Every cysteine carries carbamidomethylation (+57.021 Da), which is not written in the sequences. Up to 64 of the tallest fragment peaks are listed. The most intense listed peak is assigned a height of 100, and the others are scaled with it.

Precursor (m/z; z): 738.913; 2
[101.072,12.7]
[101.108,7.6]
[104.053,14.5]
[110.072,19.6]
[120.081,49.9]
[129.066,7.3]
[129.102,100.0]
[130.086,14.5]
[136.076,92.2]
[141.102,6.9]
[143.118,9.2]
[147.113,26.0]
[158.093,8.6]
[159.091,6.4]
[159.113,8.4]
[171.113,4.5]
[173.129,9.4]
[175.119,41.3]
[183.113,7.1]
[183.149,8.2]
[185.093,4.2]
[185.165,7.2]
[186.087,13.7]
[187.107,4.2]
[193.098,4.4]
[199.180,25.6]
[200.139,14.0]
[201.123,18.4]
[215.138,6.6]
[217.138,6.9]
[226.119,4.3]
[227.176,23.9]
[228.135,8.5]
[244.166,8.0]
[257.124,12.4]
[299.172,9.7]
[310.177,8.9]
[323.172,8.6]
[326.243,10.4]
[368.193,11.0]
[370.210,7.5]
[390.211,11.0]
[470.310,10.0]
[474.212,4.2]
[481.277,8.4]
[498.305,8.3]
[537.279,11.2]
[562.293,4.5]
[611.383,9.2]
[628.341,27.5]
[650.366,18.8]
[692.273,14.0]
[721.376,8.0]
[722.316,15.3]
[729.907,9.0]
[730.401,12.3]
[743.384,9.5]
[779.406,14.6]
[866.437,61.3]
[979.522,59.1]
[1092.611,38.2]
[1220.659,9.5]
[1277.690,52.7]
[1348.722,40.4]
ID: KAGQLLSELFTNR, likely or KAGQLISELFTNR, long shot
Mass alone cannot separate the I and L versions.
Ions assigned, taking the likeliest candidate: 866.437 y7+ | 979.522 y8+ | 1277.690 y11+ | 120.081 Imm-F | 175.119 y1+ | 1348.722 y12+ | 1092.611 y9+ | 199.180 int. LL-CO | 227.176 int. LL | 650.366 y5+ | 201.123 int. LS | 779.406 y6+ | 200.139 b2+ | 186.087 int. GQ | 101.072 Imm-Q | 257.124 int. AGQ | 730.401 precursor-NH3++ | 537.279 y4+ | 390.211 y3+ | 368.193 b4-NH3+ | 470.310 a5+ | 299.172 int. GQL | 1220.659 y10+ | 173.129 int. LS-CO | 611.383 b6+ | 729.907 precursor-H2O++ | 158.093 y1-NH3+ | 481.277 b5-NH3+ | 498.305 b5+ | 101.108 a1+ | 370.210 int. AGQL | 129.066 int. AG | 183.113 b2-NH3+

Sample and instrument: Sample: Homo sapiens. Recorded for this sample: material: liver tissue; method: LC-MS/MS, Q Exactive HF. How were the ions fragmented? By HCD.